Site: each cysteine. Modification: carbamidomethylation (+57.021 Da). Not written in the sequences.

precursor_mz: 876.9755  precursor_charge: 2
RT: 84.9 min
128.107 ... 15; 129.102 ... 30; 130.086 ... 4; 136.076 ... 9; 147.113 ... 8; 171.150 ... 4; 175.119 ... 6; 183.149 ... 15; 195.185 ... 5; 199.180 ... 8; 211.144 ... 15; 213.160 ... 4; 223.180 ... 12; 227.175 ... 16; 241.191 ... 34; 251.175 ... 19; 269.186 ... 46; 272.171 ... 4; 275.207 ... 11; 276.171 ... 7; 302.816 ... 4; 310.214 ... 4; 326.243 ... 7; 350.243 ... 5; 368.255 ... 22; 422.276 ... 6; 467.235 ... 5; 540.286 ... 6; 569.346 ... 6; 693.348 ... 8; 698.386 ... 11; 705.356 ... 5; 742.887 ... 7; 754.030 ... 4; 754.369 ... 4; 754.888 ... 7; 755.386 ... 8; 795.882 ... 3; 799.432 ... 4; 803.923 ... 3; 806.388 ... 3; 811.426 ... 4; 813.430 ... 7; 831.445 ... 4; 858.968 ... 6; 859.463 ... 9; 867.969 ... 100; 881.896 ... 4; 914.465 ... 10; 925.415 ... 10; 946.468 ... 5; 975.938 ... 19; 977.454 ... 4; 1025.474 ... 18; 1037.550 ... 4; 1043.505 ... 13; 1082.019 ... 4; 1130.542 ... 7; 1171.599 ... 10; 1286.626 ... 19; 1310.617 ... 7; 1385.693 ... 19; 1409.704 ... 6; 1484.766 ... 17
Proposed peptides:
- [+42.0106]-LLVVDKETDEFFKK, probability 0.75
- something unlisted, probability 0.25
Assigned peaks:
prec-H2O^2	867.969
b2	269.186
a2	241.191
y1-H2O	129.102
b3	368.255
y11	1385.693
y10	1286.626
b2-H2O	251.175
y12	1484.766
a1	128.107
y8	1043.505
y2	275.207
y5	698.386
y9	1171.599
y7	914.465
y11^2	693.348
y1	147.113
y12^2	742.887
internal FK	276.171
y3	422.276
y4	569.346
b3-H2O	350.243
y13^2	799.432
y1-NH3	130.086
internal LV	213.160
b9-H2O	1037.550
b13^2	803.923

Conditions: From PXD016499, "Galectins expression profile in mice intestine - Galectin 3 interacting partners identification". Species sampled: Mus musculus. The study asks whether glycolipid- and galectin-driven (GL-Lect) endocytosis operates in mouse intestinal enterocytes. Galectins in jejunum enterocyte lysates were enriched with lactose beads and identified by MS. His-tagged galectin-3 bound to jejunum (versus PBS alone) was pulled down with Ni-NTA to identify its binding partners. Recorded for this sample: strain: C57BL/6; material: jejunum enterocytes. Digestion was done with trypsin. Fragmentation was done with HCD.